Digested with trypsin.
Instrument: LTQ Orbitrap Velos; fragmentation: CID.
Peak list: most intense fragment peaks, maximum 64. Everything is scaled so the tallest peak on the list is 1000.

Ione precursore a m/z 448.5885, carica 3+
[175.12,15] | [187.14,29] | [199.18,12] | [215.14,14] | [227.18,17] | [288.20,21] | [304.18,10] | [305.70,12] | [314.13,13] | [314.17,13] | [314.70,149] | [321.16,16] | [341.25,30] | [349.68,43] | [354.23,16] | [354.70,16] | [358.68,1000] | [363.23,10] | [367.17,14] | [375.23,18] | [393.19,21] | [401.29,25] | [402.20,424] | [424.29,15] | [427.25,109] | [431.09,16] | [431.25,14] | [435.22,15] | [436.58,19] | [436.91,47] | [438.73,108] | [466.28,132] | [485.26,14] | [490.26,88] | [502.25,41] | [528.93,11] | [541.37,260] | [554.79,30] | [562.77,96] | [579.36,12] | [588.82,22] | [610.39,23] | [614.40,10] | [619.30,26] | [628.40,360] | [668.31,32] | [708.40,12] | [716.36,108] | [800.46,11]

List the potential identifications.
- KVITVSPEDSLR: near certain, 99%

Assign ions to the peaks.
y6^2 358.68
y7^2 402.20
b6 628.40
b5 541.37
b6^2 314.70
y6 716.36
y4 490.26
y6-H2O^2 349.68
y9^2 502.25
b3 341.25
internal-IT-CO 187.14
y5 619.30
b6-H2O 610.39
y2 288.20
y7-H2O^2 393.19
y3 375.23
b7-H2O^2 354.23
y1 175.12
b4-H2O 424.29
b9^2 485.26
internal-IT 215.14
internal-SPE 314.13
b6-H2O^2 305.70
b7^2 363.23

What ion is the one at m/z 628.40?
The peak at m/z 628.40 is the ion b6, which here means the first 6 residues (KVITVS), charge 1+.

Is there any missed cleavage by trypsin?
1, after K1.

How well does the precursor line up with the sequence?
The m/z calculates to 448.5892, so the error is -1.5 ppm.